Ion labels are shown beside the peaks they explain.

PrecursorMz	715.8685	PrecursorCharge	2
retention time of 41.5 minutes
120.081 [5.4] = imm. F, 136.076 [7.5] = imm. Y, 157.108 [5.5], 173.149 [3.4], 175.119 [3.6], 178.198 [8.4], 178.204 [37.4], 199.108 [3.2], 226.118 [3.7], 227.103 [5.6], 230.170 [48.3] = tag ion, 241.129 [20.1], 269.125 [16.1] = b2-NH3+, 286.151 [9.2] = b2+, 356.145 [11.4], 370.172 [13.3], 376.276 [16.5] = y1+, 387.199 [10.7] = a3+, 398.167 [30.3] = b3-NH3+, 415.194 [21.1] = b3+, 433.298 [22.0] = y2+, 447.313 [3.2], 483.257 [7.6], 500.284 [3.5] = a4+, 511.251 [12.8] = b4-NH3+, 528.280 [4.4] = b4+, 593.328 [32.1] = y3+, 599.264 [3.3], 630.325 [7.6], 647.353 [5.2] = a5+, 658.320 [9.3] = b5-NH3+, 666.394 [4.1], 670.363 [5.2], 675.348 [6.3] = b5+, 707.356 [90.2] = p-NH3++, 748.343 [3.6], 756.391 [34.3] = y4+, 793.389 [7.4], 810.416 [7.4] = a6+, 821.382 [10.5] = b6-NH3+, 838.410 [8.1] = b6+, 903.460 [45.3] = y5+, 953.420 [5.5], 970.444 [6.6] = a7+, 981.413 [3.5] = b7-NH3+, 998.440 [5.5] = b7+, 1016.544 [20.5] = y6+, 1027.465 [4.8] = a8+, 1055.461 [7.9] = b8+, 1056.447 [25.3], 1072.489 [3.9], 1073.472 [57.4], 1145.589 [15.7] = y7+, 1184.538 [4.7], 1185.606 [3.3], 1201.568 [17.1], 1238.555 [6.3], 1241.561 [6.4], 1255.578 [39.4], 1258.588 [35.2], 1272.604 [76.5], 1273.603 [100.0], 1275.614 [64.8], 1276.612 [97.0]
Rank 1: REEIFYC(+57.02)GK(+229.16) (prob. 99%)
Mods: carbamidomethylation on C7 and a TMT 6/10/11-plex tag on K9; Theoretical neutral mass: 1429.7227 Da; Bond coverage: 7 of 8; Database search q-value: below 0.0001; Measured neutral mass: 1429.722 Da

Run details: In terms of species, the sample is from Mus musculus. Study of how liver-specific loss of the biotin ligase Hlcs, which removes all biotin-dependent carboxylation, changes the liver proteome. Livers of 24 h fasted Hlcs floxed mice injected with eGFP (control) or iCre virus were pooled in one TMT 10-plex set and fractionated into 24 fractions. The enzyme used for digestion was trypsin. Instrument: Orbitrap Fusion Lumos (fragmentation by HCD).